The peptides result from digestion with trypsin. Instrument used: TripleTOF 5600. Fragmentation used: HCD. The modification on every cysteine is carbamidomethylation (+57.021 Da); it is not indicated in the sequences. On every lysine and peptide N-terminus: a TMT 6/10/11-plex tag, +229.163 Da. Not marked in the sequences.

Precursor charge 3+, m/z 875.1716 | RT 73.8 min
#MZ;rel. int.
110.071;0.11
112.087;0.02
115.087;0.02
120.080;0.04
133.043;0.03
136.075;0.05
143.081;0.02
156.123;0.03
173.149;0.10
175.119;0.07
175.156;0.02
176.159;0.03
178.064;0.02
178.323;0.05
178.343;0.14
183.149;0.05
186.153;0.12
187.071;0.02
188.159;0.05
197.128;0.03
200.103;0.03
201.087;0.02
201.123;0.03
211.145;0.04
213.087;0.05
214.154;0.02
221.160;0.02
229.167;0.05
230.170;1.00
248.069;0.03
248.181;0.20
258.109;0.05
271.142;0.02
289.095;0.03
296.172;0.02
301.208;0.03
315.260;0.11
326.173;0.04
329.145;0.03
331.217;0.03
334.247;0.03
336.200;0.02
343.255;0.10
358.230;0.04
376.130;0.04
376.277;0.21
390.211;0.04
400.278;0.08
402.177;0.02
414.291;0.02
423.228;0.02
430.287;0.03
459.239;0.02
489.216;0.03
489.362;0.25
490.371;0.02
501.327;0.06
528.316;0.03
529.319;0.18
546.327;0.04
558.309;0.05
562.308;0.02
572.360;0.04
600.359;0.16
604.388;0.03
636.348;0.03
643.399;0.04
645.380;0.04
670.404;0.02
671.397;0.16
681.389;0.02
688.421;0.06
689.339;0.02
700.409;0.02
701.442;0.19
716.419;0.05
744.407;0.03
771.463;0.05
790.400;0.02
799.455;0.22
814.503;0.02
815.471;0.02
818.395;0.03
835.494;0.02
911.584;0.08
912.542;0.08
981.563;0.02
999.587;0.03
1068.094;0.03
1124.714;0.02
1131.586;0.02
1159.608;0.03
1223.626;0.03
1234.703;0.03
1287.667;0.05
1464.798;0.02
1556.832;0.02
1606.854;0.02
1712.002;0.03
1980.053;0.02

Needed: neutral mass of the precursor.
2622.493 Da; that is (m/z − 1.00728) times 3.

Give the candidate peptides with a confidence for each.
LGEAAQLSCQIVGRPLPDIK - 0.99

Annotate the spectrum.
376.28 y1
489.36 y2
604.39 y3
701.44 y4
911.58 y6
1124.71 y8
1712.00 y13
343.26 b1
400.28 b2
529.32 b3
600.36 b4
671.40 b5
799.46 b6
912.54 b7
999.59 b8
1159.61 b9
1287.67 b10
1556.83 b13
1068.09 b18++
981.56 b8-H2O
315.26 a1
501.33 a3
572.36 a4
643.40 a5
771.46 a6
258.11 internal GEA
271.14 internal AAQ
326.17 internal LPD
329.15 internal GEAA
376.13 internal SCQ
423.23 internal PLPD
489.22 internal QLSC
112.09 Imm-R-NH3
133.04 Imm-C(cam)
230.17 intact tag

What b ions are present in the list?
b1, b2, b3, b4, b5, b6, b7, b8, b9, b10, b13 and b18.

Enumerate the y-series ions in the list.
y1, y2, y3, y4, y6, y8 and y13.